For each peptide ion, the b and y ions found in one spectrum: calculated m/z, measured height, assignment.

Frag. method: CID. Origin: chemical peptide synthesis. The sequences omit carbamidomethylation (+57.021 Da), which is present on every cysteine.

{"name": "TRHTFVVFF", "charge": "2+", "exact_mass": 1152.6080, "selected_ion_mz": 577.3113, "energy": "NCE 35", "mass": [166.086, 258.156, 313.155, 322.169, 371.703, 395.215, 412.223, 421.238, 494.772, 496.263, 511.292, 658.360, 742.399, 759.408, 841.468, 896.466, 988.536], "RelativeIntensity": [12, 3, 46, 26, 2, 17, 84, 23, 100, 7, 13, 3, 2, 2, 29, 2, 26], "ion": ["y1", "b2", "y2", "b5 2+", "b6 2+", "b3", "y3", "b7 2+", "b8 2+", "b4", "y4", "y5", "b6", "y6", "b7", "y7", "b8"]}

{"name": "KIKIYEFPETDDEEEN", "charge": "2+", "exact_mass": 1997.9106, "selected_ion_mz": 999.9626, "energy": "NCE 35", "mass": [370.281, 391.146, 483.365, 510.300, 520.189, 625.345, 635.216, 646.429, 740.372, 750.242, 775.471, 804.893, 851.290, 869.415, 879.373, 922.540, 933.936, 935.915, 980.333, 1019.592, 1077.385, 1148.635, 1224.454, 1249.683, 1353.496, 1364.710, 1479.737, 1516.560, 1608.779, 1629.644, 1737.822, 1757.739, 1866.864, 1870.823], "RelativeIntensity": [3, 1, 5, 1, 2, 1, 3, 7, 7, 2, 30, 5, 7, 30, 1, 100, 78, 7, 2, 4, 72, 17, 28, 7, 4, 19, 15, 6, 5, 2, 3, 3, 1, 1], "ion": ["b3", "y3", "b4", "b8 2+", "y4", "b10 2+", "y5", "b5", "b12 2+", "y6", "b6", "b13 2+", "y7", "b14 2+", "y14 2+", "b7", "b15 2+", "y15 2+", "y8", "b8", "y9", "b9", "y10", "b10", "y11", "b11", "b12", "y12", "b13", "y13", "b14", "y14", "b15", "y15"]}

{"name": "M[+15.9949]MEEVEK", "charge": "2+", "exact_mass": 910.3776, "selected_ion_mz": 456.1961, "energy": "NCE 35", "mass": [147.113, 276.155, 279.083, 317.158, 375.224, 382.678, 408.126, 504.266, 537.168, 633.309, 636.237, 764.349, 765.279], "RelativeIntensity": [8, 10, 20, 2, 11, 5, 9, 40, 11, 100, 12, 13, 20], "ion": ["y1", "y2", "b2", "y5 2+", "y3", "y6 2+", "b3", "y4", "b4", "y5", "b5", "y6", "b6"]}

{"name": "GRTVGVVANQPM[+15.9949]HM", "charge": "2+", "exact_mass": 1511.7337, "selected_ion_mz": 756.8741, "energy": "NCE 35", "mass": [214.130, 287.117, 315.178, 335.206, 414.246, 434.153, 471.267, 472.210, 531.205, 540.301, 550.255, 570.336, 650.313, 659.264, 669.404, 682.349, 740.441, 773.307, 844.344, 854.484, 943.412, 982.543, 1042.481, 1079.596, 1099.502, 1198.571, 1226.631, 1299.618], "RelativeIntensity": [1, 20, 10, 2, 5, 1, 5, 3, 43, 4, 2, 30, 100, 28, 54, 71, 67, 5, 25, 14, 19, 79, 3, 1, 5, 1, 21, 1], "ion": ["b2", "y2", "b3", "b7 2+", "b4", "y3", "b5", "y8 2+", "y4", "b11 2+", "y10 2+", "b6", "y12 2+", "y5", "b7", "b13 2+", "b8", "y6", "y7", "b9", "y8", "b10", "y9", "b11", "y10", "y11", "b12", "y12"]}

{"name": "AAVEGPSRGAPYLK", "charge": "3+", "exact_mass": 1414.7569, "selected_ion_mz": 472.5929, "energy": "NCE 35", "mass": [143.081, 147.113, 212.134, 242.150, 260.197, 260.660, 296.179, 324.689, 371.193, 384.704, 402.740, 413.214, 423.260, 428.214, 446.256, 448.733, 494.782, 497.259, 520.313, 523.293, 525.267, 578.791, 587.814, 591.350, 612.299, 635.333, 637.349, 648.372, 672.867, 768.400, 804.473, 825.421, 891.505, 896.458, 988.557, 1174.621], "RelativeIntensity": [3, 1, 1, 6, 1, 1, 1, 1, 6, 2, 1, 1, 1, 2, 1, 6, 8, 1, 2, 29, 1, 3, 64, 1, 1, 1, 100, 1, 8, 1, 1, 1, 1, 1, 1, 1], "ion": ["b2", "y1", "y3 2+", "b3", "y2", "y4 2+", "y5 2+", "y6 2+", "b4", "b8 2+", "y7 2+", "b9 2+", "y3", "b5", "y8 2+", "b10 2+", "y9 2+", "b11 2+", "y4", "y10 2+", "b6", "b12 2+", "y11 2+", "y5", "b7", "b13 2+", "y12 2+", "y6", "y13 2+", "b8", "y7", "b9", "y8", "b10", "y9", "y11"]}

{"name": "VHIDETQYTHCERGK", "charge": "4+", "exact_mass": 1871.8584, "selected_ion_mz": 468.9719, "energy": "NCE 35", "mass": [147.113, 204.134, 217.108, 233.126, 237.135, 245.143, 262.794, 296.477, 297.648, 325.158, 348.172, 350.219, 350.831, 360.235, 393.687, 408.860, 412.201, 427.200, 444.211, 462.203, 465.246, 489.278, 493.733, 505.217, 508.556, 525.743, 544.256, 546.251, 576.258, 589.772, 591.937, 594.288, 640.296, 649.309, 692.801, 695.336, 704.817, 757.322, 762.331, 786.368, 818.873, 823.394, 986.458, 1050.479, 1087.505, 1224.564], "RelativeIntensity": [1, 1, 1, 2, 21, 2, 1, 1, 3, 15, 15, 8, 9, 2, 22, 1, 7, 15, 46, 11, 1, 1, 2, 1, 4, 100, 3, 33, 8, 49, 6, 32, 11, 3, 2, 16, 6, 1, 7, 1, 1, 6, 1, 1, 1, 1], "ion": ["y1", "y2", "y5 3+", "b4 2+", "b2", "y4 2+", "y6 3+", "y7 3+", "b5 2+", "y5 2+", "b6 2+", "b3", "y8 3+", "y3", "y6 2+", "b10 3+", "b7 2+", "y10 3+", "y7 2+", "b11 3+", "b4", "y4", "b8 2+", "b12 3+", "y12 3+", "y8 2+", "b9 2+", "y13 3+", "b14 3+", "y9 2+", "y14 3+", "b5", "y10 2+", "y5", "b11 2+", "b6", "y11 2+", "b12 2+", "y12 2+", "y6", "y13 2+", "b7", "b8", "y8", "b9", "b10"]}